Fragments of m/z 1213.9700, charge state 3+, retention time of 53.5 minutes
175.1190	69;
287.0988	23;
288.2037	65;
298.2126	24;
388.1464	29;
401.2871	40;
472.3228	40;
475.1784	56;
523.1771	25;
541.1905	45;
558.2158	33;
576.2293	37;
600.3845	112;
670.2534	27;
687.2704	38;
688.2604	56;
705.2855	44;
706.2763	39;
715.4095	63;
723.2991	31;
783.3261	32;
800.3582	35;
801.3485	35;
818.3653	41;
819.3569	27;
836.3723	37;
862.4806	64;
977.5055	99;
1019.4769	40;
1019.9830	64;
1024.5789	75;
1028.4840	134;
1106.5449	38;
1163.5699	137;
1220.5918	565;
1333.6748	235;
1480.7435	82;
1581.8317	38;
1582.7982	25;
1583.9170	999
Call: ISILEIQKGVFEVKSTNGDTFLGGEDFDQALLR (high, 90%)
Mods: none | Mass error: +1.4 ppm | Backbone bonds with an ion: 14 of 32 | Order not shown by the fragments: I1-K14, S15-T20
Fragment matches:
175.1190,y(1)
287.0988,int(NGD)
288.2037,y(2)
298.2126,int(ALL)
388.1464,int(TNGD)
401.2871,y(3)
472.3228,y(4)
600.3845,y(5)
715.4095,y(6)
862.4806,y(7)
977.5055,y(8)
1019.4769,y(19)-H2O^2
1019.9830,y(19)-H2O^2 13C
1028.4840,y(19)^2
1106.5449,y(9)
1163.5699,y(10)
1220.5918,y(11)
1333.6748,y(12)
1480.7435,y(13)

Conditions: The sample under study is from Homo sapiens. Fragmentation: HCD.